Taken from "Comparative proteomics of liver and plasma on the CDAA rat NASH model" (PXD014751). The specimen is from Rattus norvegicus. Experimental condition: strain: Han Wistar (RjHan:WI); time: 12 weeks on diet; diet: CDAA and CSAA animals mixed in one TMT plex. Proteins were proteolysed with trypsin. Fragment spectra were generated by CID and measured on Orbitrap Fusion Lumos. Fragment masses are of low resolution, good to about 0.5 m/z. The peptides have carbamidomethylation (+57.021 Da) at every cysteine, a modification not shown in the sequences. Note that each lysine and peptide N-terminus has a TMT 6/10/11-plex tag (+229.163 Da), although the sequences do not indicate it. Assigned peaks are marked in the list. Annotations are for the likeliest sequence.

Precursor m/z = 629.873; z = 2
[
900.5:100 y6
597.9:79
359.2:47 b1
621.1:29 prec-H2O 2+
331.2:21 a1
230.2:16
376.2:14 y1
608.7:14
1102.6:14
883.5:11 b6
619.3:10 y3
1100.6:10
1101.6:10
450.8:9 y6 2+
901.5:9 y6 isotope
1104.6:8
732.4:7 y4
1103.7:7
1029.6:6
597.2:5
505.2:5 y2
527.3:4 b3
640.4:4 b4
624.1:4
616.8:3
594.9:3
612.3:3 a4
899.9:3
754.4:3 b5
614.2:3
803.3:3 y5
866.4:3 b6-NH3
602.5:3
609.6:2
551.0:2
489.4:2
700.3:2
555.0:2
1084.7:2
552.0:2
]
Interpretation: EPALNEK
Probability: 98%
Modifications: only the fixed ones | Elemental formula: C50[13C]8H97N11[15N]2O17 | Bonds covered: 6 of 6 | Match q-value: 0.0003